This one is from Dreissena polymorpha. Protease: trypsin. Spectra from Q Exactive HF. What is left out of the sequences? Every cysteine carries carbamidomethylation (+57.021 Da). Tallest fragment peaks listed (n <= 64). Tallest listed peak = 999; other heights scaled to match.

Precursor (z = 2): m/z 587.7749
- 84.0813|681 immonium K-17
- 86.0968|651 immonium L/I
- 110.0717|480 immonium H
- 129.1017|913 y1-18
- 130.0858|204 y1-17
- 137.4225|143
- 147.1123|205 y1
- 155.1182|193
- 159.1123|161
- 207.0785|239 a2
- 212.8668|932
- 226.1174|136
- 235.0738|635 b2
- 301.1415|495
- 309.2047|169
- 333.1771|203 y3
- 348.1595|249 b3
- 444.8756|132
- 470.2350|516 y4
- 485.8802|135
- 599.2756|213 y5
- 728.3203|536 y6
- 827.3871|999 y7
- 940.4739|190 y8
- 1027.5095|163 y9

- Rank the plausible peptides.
  M(ox)SIVEEHGEK, probability 0.99

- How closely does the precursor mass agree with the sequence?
  theoretical_mz=587.7741; error=+1.4 ppm.